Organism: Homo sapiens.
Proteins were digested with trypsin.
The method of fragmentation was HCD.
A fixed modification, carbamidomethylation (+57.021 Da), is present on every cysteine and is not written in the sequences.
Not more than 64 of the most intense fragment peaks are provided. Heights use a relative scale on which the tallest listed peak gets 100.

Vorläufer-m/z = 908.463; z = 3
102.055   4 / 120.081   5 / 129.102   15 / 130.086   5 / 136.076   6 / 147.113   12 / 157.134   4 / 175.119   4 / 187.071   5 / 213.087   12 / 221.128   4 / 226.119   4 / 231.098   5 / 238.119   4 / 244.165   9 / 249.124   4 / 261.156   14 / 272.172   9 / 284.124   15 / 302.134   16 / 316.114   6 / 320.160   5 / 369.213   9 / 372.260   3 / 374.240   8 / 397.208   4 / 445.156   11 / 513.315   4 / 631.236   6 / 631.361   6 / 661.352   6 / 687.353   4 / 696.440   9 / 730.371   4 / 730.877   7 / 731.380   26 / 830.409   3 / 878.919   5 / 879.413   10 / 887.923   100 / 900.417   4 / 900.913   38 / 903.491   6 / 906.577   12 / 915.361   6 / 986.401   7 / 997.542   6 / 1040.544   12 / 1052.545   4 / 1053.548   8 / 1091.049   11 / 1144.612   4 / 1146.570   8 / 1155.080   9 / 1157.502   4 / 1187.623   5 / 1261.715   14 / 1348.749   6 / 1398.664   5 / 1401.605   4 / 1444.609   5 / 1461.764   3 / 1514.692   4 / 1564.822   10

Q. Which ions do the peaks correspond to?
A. y1 (147.113), y2 (244.165), y3 (372.260), y6 (696.440), y8 (906.577), y11 (1261.715), y11^2 (631.361), y12 (1348.749), y14 (1564.822), y20^2 (1091.049), y21^2 (1155.080), b2 (231.098), b3 (302.134), y1-H2O (129.102), y1-NH3 (130.086), y21-NH3^2 (1146.570), b2-H2O (213.087), b3-H2O (284.124), b4-H2O (397.208), a1 (102.055)

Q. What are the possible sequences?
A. ETAIQTEDSAISESPEEPLPNLKPK
Confidence: 99%
Competing matches: -

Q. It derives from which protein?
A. Cordon-bleu protein-like 1 (COBLL1, Q53SF7), residues 775 to 799.

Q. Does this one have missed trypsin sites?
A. No site was missed.

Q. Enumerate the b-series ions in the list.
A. b2 and b3.

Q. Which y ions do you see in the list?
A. y1, y2, y3, y6, y8, y11, y12, y14, y20 and y21.